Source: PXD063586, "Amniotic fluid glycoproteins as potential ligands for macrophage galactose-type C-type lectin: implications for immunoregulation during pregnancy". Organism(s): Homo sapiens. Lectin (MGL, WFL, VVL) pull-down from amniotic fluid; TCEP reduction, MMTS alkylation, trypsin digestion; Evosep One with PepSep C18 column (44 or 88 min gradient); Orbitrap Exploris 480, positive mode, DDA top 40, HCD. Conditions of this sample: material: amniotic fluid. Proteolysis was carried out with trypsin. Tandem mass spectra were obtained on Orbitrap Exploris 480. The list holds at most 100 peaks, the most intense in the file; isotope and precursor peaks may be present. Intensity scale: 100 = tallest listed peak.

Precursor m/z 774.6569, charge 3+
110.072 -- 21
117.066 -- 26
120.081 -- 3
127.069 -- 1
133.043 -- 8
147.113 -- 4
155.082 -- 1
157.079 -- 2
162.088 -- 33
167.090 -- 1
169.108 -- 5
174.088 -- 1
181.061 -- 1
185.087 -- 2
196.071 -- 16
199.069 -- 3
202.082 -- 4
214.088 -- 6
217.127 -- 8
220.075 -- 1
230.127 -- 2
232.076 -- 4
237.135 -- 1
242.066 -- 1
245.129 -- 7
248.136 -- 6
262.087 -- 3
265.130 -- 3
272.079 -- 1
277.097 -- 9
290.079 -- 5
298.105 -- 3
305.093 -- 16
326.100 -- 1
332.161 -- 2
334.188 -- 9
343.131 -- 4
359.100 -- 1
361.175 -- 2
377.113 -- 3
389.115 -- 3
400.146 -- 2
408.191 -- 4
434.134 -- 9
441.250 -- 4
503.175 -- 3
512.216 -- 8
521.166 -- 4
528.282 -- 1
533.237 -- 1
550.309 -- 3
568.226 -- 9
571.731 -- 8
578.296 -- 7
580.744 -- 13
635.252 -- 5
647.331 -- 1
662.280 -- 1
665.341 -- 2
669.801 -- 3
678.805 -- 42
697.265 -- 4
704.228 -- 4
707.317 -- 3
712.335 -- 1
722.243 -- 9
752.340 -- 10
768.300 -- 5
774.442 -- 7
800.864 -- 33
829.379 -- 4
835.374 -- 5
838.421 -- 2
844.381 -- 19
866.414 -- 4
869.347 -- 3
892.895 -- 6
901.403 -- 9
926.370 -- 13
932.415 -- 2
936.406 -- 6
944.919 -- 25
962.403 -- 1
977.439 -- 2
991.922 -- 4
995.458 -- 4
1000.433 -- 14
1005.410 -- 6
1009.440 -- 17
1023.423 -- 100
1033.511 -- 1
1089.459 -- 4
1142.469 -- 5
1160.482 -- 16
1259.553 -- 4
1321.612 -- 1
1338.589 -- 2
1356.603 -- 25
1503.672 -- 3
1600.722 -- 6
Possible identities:
* (cam)-SC(cam)ESNSPFPVHPGTAEC(cam)C(cam)TK, very likely
Mods: carbamidomethylation on the N-terminus, carbamidomethylation on C2, carbamidomethylation on C17 and carbamidomethylation on C18; Elemental formula: C94H144N28O35S3; Calculated monoisotopic mass: 2320.9511 Da; Bonds covered: 18 of 19; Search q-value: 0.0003; Taxon: Homo sapiens; Measured neutral mass: 2320.949 Da; Stretches of unproven order: C18-T19
Ions assigned: 110.07 -> imm H | 117.07 -> a1 | 120.08 -> imm F | 133.04 -> imm C(cam) | 147.11 -> y1 | 155.08 -> internal PG | 174.09 -> internal SN-CO | 202.08 -> internal SN | 237.14 -> internal VH | 245.13 -> internal PF | 262.09 -> internal C(cam)T | 277.10 -> a2 | 290.08 -> internal C(cam)E | 305.09 -> b2 | 332.16 -> internal SPF | 334.19 -> internal PVH | 359.10 -> internal C(cam)ES-H2O | 377.11 -> internal C(cam)ES | 408.19 -> y3 | 434.13 -> b3 | 441.25 -> internal PFPV | 512.22 -> y9 2+ | 521.17 -> b4 | 568.23 -> y4 | 580.74 -> y10 2+ | 669.80 -> y12-H2O 2+ | 678.81 -> y12 2+ | 697.27 -> y5 | 704.23 -> b6-H2O | 722.24 -> b6 | 752.34 -> y13 2+ | 768.30 -> y6 | 800.86 -> y14 2+ | 835.37 -> y15-H2O 2+ | 844.38 -> y15 2+ | 869.35 -> y7 | 892.90 -> y16-NH3 2+ | 901.40 -> y16 2+ | 926.37 -> y8 | 936.41 -> y17-NH3 2+ | 944.92 -> y17 2+ | 1000.43 -> y18-H2O 2+ | 1005.41 -> y9-H2O | 1009.44 -> y18 2+ | 1023.42 -> y9 | 1089.46 -> y19 2+ | 1142.47 -> y10-H2O | 1160.48 -> y10 | 1259.55 -> y11 | 1338.59 -> y12-H2O | 1356.60 -> y12 | 1503.67 -> y13 | 1600.72 -> y14